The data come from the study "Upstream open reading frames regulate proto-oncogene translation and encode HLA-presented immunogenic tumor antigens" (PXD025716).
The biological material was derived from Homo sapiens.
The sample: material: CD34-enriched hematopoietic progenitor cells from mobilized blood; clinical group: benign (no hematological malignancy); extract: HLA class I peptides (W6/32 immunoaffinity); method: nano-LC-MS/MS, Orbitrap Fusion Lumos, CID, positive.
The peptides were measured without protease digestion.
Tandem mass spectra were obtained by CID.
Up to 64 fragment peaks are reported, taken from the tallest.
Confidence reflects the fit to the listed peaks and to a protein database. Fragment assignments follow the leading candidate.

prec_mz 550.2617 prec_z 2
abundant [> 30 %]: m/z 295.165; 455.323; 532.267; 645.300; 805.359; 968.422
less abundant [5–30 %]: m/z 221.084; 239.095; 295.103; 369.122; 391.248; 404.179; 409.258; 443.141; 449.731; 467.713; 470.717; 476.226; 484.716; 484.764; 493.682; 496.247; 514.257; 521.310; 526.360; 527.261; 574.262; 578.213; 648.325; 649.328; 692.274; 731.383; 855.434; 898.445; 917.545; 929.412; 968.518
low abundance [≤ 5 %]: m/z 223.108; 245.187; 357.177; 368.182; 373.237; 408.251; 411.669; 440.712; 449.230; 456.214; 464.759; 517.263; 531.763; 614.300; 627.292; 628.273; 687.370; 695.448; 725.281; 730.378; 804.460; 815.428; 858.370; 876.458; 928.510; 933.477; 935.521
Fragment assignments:
- b7, 805.359
- y2, 295.165
- y7, 929.412
- b6, 692.274
- b6-CH4SO, 628.273
- y3, 408.251
Top candidate: GLDM[+15.9949]QMIIY
Certainty: very weak
Other possibilities: GLDMQM[+15.9949]IIY, very weak; TDSTSAEIYI, very weak
Neutral mass: 1098.509 Da